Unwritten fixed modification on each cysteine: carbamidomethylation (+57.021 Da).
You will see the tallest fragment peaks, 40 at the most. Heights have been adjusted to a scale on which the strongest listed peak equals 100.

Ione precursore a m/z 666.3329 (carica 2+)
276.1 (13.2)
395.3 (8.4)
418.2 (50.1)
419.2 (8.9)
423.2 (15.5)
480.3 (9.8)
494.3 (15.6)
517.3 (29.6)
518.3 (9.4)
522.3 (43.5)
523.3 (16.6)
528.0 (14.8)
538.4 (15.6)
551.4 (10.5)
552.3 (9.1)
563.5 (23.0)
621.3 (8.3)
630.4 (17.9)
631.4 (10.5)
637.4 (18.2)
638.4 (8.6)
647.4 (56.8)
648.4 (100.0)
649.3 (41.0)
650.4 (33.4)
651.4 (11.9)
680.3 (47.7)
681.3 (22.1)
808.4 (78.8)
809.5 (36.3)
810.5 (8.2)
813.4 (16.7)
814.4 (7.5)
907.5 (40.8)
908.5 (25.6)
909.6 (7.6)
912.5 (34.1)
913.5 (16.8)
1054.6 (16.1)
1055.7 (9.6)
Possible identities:
  GFAFVQYDKEK	high
PTMs: none | Calculated mass: 1330.6558 Da | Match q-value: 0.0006 | Measured neutral mass: 1330.651 Da
Peak identities:
276.1 (13.2) [y(2) or b(3)]
395.3 (8.4) [a(4)]
418.2 (50.1) [none]
419.2 (8.9) [none]
423.2 (15.5) [b(4)]
480.3 (9.8) [none]
494.3 (15.6) [a(5)]
517.3 (29.6) [none]
518.3 (9.4) [none]
522.3 (43.5) [b(5)]
523.3 (16.6) [b(5) iso1]
528.0 (14.8) [none]
538.4 (15.6) [none]
551.4 (10.5) [none]
552.3 (9.1) [none]
563.5 (23.0) [none]
621.3 (8.3) [none]
630.4 (17.9) [none]
631.4 (10.5) [none]
637.4 (18.2) [none]
638.4 (8.6) [none]
647.4 (56.8) [none]
648.4 (100.0) [none]
649.3 (41.0) [none]
650.4 (33.4) [none]
651.4 (11.9) [none]
680.3 (47.7) [none]
681.3 (22.1) [none]
808.4 (78.8) [none]
809.5 (36.3) [none]
810.5 (8.2) [none]
813.4 (16.7) [b(7)]
814.4 (7.5) [b(7) iso1]
907.5 (40.8) [none]
908.5 (25.6) [none]
909.6 (7.6) [none]
912.5 (34.1) [none]
913.5 (16.8) [none]
1054.6 (16.1) [none]
1055.7 (9.6) [none]

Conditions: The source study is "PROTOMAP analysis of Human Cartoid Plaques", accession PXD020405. Sample organism: Homo sapiens. 100 µg protein extract separated on 10% SDS-PAGE; each lane cut into 22 bands, in-gel trypsin digestion; label-free LC-MS/MS on LTQ or LTQ Orbitrap Velos. Sample details: material: carotid atherosclerotic plaque tissue; clinical group: carotid atherosclerosis; method: SDS-PAGE in-gel tryptic digest, label-free LC-MS/MS; fraction: gel band 13. Enzymatic digestion was performed using trypsin. Ion dissociation was performed by CID. Fragment m/z values are accurate only to about 0.5.